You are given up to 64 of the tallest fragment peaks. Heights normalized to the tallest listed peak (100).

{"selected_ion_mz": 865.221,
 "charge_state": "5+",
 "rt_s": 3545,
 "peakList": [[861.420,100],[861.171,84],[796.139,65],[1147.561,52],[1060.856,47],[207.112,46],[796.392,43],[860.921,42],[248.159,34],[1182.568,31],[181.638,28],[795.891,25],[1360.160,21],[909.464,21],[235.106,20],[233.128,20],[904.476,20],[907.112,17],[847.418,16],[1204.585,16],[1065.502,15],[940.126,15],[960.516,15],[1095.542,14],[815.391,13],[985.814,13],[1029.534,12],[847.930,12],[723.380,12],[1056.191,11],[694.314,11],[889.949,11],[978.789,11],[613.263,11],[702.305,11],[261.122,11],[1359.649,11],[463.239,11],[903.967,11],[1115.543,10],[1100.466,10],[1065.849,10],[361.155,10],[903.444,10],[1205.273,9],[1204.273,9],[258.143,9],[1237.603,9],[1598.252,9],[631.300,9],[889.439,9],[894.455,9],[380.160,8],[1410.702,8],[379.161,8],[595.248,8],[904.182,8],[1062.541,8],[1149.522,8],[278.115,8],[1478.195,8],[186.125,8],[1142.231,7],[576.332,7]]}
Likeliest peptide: SFYNTVGIPYPEHVGMSEEQHLLWETNRLPLSAYDTK
How sure: good, 90%
PTMs: none | Chemical formula: C196H289N49O60S | Calculated monoisotopic mass: 4321.0790 Da | Explained intensity: 31% | Bonds covered: 11 of 36 | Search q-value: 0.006 | Protein match: Dolichyl-diphosphooligosaccharide--protein glycosyltransferase subunit 1 (OST1, P41543) | Protein positions: 135-171 | Residues whose order the peaks leave open: S1-F2, Y3-T5, G7-I8, P9-Y10, P11-V14, G15-H21, W24-L29, P30-D35, T36-K37
Assignments: a2 (207.11); b2 (235.11); y2 (248.16); internal-TVG (258.14); internal-YNT (379.16); b3-H2O (380.16); b5-H2O (595.25); b5 (613.26); b6-H2O (694.31); y14++ (847.42); y8 (894.46); y15++ (903.97); y15++ 13C (904.48); y16++ (960.52); y27+++ (1060.86); y29+++ (1147.56); y31+++ (1204.27); y23++ (1359.65); y23++ 13C (1360.16)

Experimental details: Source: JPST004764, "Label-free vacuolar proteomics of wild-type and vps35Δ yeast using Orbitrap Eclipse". Organism of origin: Saccharomyces cerevisiae. Sample conditions: strain: BY4741; material: isolated vacuoles; genotype: vps35 deletion; time: stationary phase. The peptides result from digestion with trypsin. Data were collected with HCD fragmentation on Orbitrap Eclipse.